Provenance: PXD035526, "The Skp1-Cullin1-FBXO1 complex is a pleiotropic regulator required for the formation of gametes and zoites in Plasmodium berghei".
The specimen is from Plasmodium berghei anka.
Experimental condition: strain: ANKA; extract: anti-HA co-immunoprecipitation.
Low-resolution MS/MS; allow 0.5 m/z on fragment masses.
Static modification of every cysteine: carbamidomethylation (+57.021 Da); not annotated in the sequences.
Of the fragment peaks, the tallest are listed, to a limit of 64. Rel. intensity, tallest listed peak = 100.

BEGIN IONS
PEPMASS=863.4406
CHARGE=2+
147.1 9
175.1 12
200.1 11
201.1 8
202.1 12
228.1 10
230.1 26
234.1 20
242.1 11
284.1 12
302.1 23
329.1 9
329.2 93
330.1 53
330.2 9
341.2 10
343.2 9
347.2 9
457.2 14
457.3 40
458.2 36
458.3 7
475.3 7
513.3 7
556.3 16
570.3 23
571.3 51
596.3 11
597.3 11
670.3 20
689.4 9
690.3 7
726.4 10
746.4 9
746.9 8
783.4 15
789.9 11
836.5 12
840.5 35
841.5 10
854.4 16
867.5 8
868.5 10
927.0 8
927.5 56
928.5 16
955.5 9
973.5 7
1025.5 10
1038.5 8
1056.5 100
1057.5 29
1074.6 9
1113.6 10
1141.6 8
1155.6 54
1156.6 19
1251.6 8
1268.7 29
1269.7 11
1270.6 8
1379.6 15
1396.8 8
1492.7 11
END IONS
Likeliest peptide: EKLSLVIGQ[+0.9840]N[+0.9840]SNT[+79.9663]LK [toss-up, 45%]; alternatively EKLSLVIGQ[+0.9840]NSN[+0.9840]T[+79.9663]LK [long shot, 25%]; alternatively EKLSLVIGQ[+0.9840]NS[+79.9663]N[+0.9840]TLK [long shot, 5%]; alternatively EKLSLVIGQN[+0.9840]SN[+0.9840]T[+79.9663]LK [long shot, 5%]
Localization is not certain.
Observed mass: 1724.867 Da
Peak assignments for the leading candidate:
147.1 → y1
230.1 → a2
242.1 → y2-H2O
343.2 → a3 or y3-H3PO4
457.3 → y4-H3PO4
458.3 → b4
571.3 → b5
670.3 → b6
783.4 → b7
840.5 → b8
841.5 → b8 13C
854.4 → parent-H2O²⁺
1056.5 → y9
1155.6 → y10
1156.6 → y10 13C
1251.6 → y11-NH3